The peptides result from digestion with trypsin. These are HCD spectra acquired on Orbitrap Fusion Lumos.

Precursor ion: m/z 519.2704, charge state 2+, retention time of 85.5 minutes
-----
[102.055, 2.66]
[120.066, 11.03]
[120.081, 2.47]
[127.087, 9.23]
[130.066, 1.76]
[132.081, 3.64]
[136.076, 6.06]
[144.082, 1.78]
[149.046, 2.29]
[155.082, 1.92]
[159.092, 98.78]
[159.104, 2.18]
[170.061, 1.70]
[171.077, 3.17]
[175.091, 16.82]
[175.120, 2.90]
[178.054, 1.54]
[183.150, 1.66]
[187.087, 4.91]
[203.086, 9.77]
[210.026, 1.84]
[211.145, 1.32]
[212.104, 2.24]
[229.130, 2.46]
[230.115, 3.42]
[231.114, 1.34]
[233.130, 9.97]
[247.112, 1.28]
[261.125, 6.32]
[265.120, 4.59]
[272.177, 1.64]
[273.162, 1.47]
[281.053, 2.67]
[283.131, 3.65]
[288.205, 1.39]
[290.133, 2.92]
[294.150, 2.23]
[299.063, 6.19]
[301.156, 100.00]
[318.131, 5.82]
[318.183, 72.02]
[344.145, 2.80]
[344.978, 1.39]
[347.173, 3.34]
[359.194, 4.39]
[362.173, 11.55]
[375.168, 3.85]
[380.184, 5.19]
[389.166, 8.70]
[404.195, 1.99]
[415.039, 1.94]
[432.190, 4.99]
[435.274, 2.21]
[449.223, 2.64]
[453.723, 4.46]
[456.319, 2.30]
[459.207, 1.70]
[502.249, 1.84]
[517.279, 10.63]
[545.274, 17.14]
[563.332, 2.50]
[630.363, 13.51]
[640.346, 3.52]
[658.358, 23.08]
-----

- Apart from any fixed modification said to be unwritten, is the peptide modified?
  No, there is none to report.

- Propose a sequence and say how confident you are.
  LPGGYGLPYT
Confidence: high, 99%

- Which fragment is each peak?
  102.055: y1-18
120.066: y1
136.076: Imm-Y
183.150: a2
211.145: b2
265.120: y2-18
283.131: y2
362.173: y3-18
380.184: y3
517.279: a6
545.274: b6
630.363: a7
640.346: b7-18
658.358: b7

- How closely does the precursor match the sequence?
  Since the calculated m/z is 519.2687, the error works out to +3.2 ppm.

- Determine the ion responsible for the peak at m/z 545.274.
  m/z 545.274 is assigned as b6, that is, the first 6 residues (LPGGYG), charge 1+.

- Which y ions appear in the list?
  y1, y2 and y3.